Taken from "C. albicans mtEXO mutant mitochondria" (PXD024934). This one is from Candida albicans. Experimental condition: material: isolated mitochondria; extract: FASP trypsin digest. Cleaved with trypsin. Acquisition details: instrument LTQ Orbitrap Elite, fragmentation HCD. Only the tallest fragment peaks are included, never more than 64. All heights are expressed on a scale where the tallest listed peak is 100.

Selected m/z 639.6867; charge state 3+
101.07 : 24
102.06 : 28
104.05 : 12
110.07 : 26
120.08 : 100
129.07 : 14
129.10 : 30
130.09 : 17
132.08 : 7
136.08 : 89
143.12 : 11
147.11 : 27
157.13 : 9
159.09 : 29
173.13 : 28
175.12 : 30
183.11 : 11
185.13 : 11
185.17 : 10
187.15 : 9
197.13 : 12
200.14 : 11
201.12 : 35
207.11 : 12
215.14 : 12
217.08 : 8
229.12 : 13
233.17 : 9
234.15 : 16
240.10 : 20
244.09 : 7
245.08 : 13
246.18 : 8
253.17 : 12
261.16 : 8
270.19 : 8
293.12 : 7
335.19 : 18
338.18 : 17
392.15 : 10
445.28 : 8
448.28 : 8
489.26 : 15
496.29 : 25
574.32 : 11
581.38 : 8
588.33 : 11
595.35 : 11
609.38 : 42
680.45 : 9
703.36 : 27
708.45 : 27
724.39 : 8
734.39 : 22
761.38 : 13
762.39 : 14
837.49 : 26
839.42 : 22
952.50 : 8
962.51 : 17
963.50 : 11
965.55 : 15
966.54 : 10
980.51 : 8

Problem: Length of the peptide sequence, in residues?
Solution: 16 amino acid residues.

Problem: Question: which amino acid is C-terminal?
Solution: K, lysine.

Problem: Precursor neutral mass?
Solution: Neutral mass: 1916.038 Da; formula: (m/z − 1.00728) × 3.

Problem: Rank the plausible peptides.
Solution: LRPEIVEQLDEFLTSK (prob. 99%)

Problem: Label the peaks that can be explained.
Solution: immonium Q (101.07), immonium E (102.06), immonium F (120.08), y1-H2O+ (129.10), y1-NH3+ (130.09), y1+ (147.11), b3-H2O++ (175.12), y2+ (234.15), b2-NH3+ (253.17), b2+ (270.19), y3+ (335.19), internal DEF (392.15), y4+ (448.28), b4+ (496.29), a5+ (581.38), b10-H2O++ (588.33), y5+ (595.35), b5+ (609.38), a6+ (680.45), b6+ (708.45), y6+ (724.39), b7+ (837.49), y7+ (839.42), y8+ (952.50), b8+ (965.55)

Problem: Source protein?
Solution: Scaffold protein Nfu/NifU N-terminal domain-containing protein (CAALFM_C200600CA, A0A1D8PG46), residues 92 to 107.